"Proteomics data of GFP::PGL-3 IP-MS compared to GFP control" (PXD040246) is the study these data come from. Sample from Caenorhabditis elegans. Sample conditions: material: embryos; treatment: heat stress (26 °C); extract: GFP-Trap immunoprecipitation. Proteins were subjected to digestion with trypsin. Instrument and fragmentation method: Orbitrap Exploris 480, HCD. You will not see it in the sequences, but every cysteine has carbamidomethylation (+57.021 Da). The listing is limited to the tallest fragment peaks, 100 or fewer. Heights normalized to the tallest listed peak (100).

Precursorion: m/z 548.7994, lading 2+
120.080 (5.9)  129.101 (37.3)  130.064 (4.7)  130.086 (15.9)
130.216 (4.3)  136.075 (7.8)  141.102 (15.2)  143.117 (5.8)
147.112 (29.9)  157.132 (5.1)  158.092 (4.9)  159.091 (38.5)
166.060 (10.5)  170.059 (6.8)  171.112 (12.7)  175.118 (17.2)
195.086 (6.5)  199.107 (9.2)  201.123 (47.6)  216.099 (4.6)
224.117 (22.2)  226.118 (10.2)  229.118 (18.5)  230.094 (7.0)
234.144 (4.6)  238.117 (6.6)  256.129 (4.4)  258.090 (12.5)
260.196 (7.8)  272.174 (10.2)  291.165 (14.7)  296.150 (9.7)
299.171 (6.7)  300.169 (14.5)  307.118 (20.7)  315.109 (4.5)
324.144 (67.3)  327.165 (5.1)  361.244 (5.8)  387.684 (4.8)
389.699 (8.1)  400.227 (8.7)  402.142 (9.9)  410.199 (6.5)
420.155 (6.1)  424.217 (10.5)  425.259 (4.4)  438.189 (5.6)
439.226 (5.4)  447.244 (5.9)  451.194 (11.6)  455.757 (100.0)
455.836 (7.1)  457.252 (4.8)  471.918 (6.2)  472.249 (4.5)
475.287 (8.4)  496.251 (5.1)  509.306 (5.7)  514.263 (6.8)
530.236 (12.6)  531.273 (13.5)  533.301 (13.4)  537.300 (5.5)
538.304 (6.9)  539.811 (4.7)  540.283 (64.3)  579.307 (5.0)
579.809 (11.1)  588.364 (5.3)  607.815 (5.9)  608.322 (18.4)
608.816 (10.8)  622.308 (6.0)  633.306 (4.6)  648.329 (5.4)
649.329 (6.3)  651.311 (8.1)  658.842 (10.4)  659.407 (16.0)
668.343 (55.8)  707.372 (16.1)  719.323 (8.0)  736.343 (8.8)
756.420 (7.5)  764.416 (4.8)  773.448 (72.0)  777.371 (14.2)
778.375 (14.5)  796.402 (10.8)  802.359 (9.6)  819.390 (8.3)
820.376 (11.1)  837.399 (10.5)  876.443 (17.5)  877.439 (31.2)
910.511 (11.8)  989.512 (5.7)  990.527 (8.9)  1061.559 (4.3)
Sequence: WHNALNTLK
Probability: 0.99
PTMs: none
Monoisotopic mass: 1095.5825 Da
Intensity explained: 42%
Bond coverage: 8 of 8
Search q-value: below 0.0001
Observed mass: 1095.584 Da
Order not shown by the fragments: none
Assigned peaks:
y1-H2O 129.101
y1-NH3 130.086
y1 147.112
Imm-W 159.091
y2 260.196
a2 296.150
NAL internal 299.171
b2 324.144
y3 361.244
b3 438.189
y8-NH3²⁺ 447.244
y8²⁺ 455.757
y4 475.287
parent-NH3²⁺ 540.283
y5 588.364
b5 622.308
y6 659.407
b6-NH3 719.323
b6 736.343
y7-NH3 756.420
y7 773.448
b7-H2O 819.390
b7-NH3 820.376
b7 837.399
y8 910.511